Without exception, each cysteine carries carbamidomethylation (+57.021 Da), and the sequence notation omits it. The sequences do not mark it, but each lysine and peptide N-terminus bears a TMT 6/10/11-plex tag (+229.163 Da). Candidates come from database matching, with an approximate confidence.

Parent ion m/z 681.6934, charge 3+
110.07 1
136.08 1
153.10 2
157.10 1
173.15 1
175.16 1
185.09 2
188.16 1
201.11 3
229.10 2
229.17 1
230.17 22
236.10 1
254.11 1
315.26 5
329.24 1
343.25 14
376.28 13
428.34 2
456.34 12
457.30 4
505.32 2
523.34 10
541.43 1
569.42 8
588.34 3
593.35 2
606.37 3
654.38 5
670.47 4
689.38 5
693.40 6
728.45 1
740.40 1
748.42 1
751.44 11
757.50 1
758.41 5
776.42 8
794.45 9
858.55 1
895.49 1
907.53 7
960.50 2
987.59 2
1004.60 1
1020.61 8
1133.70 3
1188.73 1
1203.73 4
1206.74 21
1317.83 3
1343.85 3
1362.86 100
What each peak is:
- 376.28: y1
- 523.34: y2
- 654.38: y3
- 751.44: y4
- 895.49: y6
- 329.24: b1
- 457.30: b2
- 588.34: b3
- 689.38: b4
- 776.42: b5
- 960.50: b7
- 758.41: b5-H2O
- 748.42: a5
- 230.17: tag ion
Candidate peptides: {"VQMTSPSSTGSPMFK": 0.99}
Elemental formula: C83[13C]8H149N19[15N]2O27S2 | Explained intensity: 28% | Bonds covered: 11 of 14 | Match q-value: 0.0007 | Species: Homo sapiens

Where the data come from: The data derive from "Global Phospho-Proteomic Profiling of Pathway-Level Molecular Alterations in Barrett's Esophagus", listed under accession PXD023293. Taxon: Homo sapiens. Proteins were digested with trypsin. Analysis was carried out on Q Exactive HF-X. Charge deconvolution was applied to those fragments whose charge was readable.